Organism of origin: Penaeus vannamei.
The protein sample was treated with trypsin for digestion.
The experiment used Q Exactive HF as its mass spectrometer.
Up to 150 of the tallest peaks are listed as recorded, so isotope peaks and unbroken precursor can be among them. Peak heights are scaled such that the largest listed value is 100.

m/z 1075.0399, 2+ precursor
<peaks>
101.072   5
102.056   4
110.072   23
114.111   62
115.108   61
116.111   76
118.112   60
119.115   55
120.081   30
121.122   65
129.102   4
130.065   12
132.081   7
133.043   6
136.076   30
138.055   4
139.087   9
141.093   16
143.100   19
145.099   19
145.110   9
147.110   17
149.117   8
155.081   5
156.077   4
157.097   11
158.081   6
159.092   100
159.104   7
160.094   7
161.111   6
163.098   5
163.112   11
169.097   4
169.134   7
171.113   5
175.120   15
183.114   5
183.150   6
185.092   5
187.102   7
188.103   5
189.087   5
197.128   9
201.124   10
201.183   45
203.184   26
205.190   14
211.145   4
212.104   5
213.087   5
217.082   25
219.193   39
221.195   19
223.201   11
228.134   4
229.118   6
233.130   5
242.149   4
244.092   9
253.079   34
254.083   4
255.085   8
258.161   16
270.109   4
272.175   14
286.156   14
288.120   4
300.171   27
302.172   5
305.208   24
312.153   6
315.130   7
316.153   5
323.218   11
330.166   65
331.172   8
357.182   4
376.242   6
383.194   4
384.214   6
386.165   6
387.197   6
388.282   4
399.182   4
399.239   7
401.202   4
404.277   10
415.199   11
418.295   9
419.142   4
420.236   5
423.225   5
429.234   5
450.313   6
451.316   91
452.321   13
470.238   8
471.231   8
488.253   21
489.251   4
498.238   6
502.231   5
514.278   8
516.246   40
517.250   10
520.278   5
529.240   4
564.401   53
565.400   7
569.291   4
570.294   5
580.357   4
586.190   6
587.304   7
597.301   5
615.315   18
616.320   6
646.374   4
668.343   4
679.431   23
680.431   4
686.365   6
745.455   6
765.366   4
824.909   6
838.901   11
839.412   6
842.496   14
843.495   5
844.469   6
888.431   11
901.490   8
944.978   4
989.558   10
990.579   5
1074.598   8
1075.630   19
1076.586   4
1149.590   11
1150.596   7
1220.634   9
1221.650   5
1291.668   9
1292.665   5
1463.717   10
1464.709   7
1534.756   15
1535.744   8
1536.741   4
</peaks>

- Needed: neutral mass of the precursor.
  Subtract 1.00728 from the m/z and multiply the result by 2: 2148.065 Da.

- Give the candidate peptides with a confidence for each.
  TDLWVAGDAAC[Carbamidomethyl]FYDIK[iTRAQ8plex] 0.99

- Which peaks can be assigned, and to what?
  imm. W at 159.092, y1 at 451.316, tag reporter at 116.111, tag reporter at 121.122, b3 at 330.166, tag reporter at 114.111, tag reporter at 115.108, tag reporter at 118.112, tag reporter at 119.115, y2 at 564.401, b4 at 516.246, imm. Y at 136.076, int(LW) at 300.171, b2 at 217.082, y3 at 679.431, a4 at 488.253, b5 at 615.315, int(WV-28) at 258.161, y11 at 1534.756, y4 at 842.496, int(WV) at 286.156, int(LW-28) at 272.175, y1 iso1 at 452.321, y6 at 1149.590, int(DLW) at 415.199, y10 at 1463.717, b4 iso1 at 517.250, int(DL-28) at 201.124, y5 at 989.558, y8 at 1291.668, int(AGD) at 244.092, y7 at 1220.634, b3 iso1 at 331.172, y2 iso1 at 565.400, y10 iso1 at 1464.709, imm. W iso1 at 160.094, y6 iso1 at 1150.596, int(LWV) at 399.239, int(AGDA) at 315.130, int(DL) at 229.118, b5 iso1 at 616.320, b4-18 at 498.238, imm. C(cam) at 133.043, b3-18 at 312.153, b5-18 at 597.301, a3 at 302.172, int(VA) at 171.113, a2 at 189.087, y4 iso1 at 843.495, y8 iso1 at 1292.665, b6-18 at 668.343, int(VAG) at 228.134, y3 iso1 at 680.431

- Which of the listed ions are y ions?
  y1, y2, y3, y4, y5, y6, y7, y8, y10 and y11.

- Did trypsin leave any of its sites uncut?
  None were missed.

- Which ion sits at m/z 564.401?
  The annotation at m/z 564.401 is y2, which stands for the last 2 residues (IK), charge 1+.